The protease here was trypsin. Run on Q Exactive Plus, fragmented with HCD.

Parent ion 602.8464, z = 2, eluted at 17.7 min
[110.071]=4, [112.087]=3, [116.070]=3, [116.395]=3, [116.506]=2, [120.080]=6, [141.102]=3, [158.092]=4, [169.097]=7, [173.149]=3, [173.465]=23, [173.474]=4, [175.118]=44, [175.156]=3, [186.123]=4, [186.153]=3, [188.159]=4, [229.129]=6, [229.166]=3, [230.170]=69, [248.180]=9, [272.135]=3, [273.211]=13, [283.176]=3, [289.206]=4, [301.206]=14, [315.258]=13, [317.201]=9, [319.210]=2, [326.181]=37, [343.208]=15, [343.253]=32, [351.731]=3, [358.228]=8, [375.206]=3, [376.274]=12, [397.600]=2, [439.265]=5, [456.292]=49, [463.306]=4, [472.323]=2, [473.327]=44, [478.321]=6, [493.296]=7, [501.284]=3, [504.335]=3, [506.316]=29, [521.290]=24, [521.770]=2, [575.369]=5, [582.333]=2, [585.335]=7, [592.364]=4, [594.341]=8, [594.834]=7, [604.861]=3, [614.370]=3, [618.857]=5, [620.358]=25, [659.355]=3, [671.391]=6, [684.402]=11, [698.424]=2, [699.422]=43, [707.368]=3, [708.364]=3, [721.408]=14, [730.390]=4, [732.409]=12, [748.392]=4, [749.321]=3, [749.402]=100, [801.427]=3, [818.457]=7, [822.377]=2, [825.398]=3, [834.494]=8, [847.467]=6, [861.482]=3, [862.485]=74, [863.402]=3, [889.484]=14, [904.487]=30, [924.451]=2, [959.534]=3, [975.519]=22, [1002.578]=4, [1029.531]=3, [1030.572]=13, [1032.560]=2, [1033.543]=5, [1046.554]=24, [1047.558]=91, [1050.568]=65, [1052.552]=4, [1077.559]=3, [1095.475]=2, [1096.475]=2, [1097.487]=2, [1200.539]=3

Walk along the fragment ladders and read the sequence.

The neutral mass of the precursor (m/z 602.8464, 2+) is 1203.678 Da.

In the y series, reading runs from the C-terminus and begins at water plus a proton (19.018):
y1 175.118: +156.100 = R
y3 343.208: +168.090 = maybe A + P; order not shown
y4 456.292: +113.084 = L/I
y5 585.335: +129.043 = E
y6 684.402: +99.067 = V
y7 847.467: +163.065 = Y
y8 904.487: +57.020 = G
From the last y ion to the intact peptide (MH+): 300.20 = A with the terminal +229.16

b series, reading in from the N-terminus, initial value a proton (1.007):
b1 301.206: +300.199 = A with the terminal +229.16
b2 358.228: +57.022 = G
b3 521.290: +163.062 = Y
b4 620.358: +99.068 = V
b5 749.402: +129.044 = E
b6 862.485: +113.083 = L/I
b7 959.534: +97.049 = P
b8 1030.572: +71.038 = A
Interval from the last b ion to the full peptide (MH+ less H2O): 156.10 = R

The peptide comes out as [+229.1629]-AGYVELPAR, calculated mass 1203.681 Da. These steps cannot tell L from I.

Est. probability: 0.99
Annotation:
m/z 112.087: imm(R-17)
m/z 141.102: int. PA-28
m/z 158.092: y1-17
m/z 169.097: int. PA
m/z 175.118: y1
m/z 229.129: y2-17
m/z 230.170: intact tag
m/z 273.211: a1
m/z 301.206: b1
m/z 326.181: y3-17
m/z 343.208: y3
m/z 358.228: b2
m/z 439.265: y4-17
m/z 456.292: y4
m/z 493.296: a3
m/z 521.290: b3
m/z 585.335: y5
m/z 592.364: a4
m/z 620.358: b4
m/z 684.402: y6
m/z 721.408: a5
m/z 749.402: b5
m/z 834.494: a6
m/z 847.467: y7
m/z 862.485: b6
m/z 904.487: y8
m/z 959.534: b7
m/z 1002.578: a8
m/z 1030.572: b8